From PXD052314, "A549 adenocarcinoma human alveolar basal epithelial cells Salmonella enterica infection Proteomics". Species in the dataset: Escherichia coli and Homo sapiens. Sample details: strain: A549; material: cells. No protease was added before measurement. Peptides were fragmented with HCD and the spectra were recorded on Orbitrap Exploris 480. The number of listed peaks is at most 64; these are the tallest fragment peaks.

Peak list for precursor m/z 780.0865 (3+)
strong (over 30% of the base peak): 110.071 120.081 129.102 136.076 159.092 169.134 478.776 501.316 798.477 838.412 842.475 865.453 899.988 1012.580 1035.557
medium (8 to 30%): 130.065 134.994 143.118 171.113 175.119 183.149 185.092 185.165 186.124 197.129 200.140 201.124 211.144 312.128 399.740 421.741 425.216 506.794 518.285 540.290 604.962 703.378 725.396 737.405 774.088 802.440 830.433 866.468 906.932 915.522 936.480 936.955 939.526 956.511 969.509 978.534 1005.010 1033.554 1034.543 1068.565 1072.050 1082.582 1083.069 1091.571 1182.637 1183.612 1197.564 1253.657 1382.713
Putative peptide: [Acetyl]-AAAGARPVELGFAESAPAWRLR
Certainty: 90%
Modifications: acetylation on the N-terminus
Formula: C105H164N32O29
Monoisotopic mass: 2337.2342 Da
Intensity explained: 45%
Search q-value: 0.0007
From protein: Programmed cell death protein 2 (PDCD2, Q16342)
Protein's organism: Homo sapiens
Ions assigned:
m/z 120.081: immonium F
m/z 159.092: immonium W
m/z 1035.557: b(11)
m/z 899.988: y(16)^2
m/z 478.776: y(8)^2
m/z 169.134: int. PV-CO
m/z 798.477: y(6)
m/z 865.453: b(9)
m/z 185.092: b(2)
m/z 175.119: y(1)
m/z 737.405: y(13)^2
m/z 1033.554: y(19)-NH3^2
m/z 774.088: precursor-H2O^3
m/z 1068.565: y(9)-NH3
m/z 1182.637: b(12)
m/z 978.534: b(10)
m/z 197.129: int. PV
m/z 399.740: y(6)^2
m/z 939.526: y(8)-NH3
m/z 1382.713: b(14)
m/z 518.285: b(11)^2
m/z 540.290: b(6)
m/z 969.509: y(17)-NH3^2
m/z 1082.582: b(21)^2
m/z 143.118: int. LG-CO
m/z 171.113: int. LG
m/z 1253.657: b(13)